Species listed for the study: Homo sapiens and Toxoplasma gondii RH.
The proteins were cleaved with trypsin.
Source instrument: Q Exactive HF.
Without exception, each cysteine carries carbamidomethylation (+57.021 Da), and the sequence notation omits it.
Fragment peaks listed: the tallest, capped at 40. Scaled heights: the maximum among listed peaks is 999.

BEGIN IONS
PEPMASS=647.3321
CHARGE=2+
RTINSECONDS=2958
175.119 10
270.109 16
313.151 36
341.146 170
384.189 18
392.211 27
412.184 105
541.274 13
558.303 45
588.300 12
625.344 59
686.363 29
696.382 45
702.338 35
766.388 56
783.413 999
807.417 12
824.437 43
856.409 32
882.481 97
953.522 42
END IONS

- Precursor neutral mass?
  1292.650 Da, obtained as 2 × (m/z − 1.00728).

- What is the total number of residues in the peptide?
  Length: 13 residues.

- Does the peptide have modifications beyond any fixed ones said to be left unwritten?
  Yes, the peptide bears cyclisation to pyroglutamate on the N-terminus.

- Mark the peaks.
  y1 175.119, b3 270.109, a4 313.151, b4 341.146, a5 384.189, y7^2+ 392.211, b5 412.184, y5-NH3 541.274, y5 558.303, y6 686.363, y7-NH3 766.388, y7 783.413, y8 882.481, y9 953.522

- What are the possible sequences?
    [Gln->pyro-Glu]-QSAAAVPQGPQTR: 99%